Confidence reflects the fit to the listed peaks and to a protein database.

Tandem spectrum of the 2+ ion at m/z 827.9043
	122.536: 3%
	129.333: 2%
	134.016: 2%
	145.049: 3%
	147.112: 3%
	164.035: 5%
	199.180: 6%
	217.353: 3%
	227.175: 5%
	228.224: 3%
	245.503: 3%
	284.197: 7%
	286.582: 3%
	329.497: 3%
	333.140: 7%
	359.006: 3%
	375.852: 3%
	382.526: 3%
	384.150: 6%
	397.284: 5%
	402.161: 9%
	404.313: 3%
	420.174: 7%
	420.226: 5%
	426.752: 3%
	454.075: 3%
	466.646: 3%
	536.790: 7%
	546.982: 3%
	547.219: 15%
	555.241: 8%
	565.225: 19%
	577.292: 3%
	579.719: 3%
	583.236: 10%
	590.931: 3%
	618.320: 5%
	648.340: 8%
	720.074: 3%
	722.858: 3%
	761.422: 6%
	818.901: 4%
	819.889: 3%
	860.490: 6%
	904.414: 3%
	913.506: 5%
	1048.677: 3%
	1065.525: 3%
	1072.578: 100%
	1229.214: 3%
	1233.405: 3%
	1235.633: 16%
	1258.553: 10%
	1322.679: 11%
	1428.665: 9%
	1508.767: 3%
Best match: SSGTSYPDVLK[Succinyl]C[Carbamidomethyl]LK
Estimated probability: 0.98
Modified residues: succinylation on K11 and carbamidomethylation on C12
Molecular formula: C71H115N17O26S
Explained intensity: 59%
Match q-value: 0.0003
Source protein: Serine protease 1 (PRSS1, P00760)
Position in protein: 149-162
Protein's organism: Bos taurus
Order not fixed by the main ion series: S1-T4, P7-D8, C12-L13
Matched peaks: y(1) 147.112; b(4) 333.140; b(5)-H2O 402.161; b(5) 420.174; y(3) 420.226; y(8)²⁺ 536.790; a(6) 555.241; b(6)-H2O 565.225; b(6) 583.236; y(9)²⁺ 618.320; y(4) 648.340; y(5) 761.422; precursor-H2O²⁺ 818.901; y(6) 860.490; y(8) 1072.578; y(9) 1235.633; y(10) 1322.679

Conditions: Sample: Saccharomyces cerevisiae. Recorded for this sample: material: mitochondria (mitoplasts); genotype: wild type; extract: anti-succinyllysine enrichment. The proteins were cleaved with trypsin. The measurements used LTQ Orbitrap Elite as the mass spectrometer and HCD for fragmentation.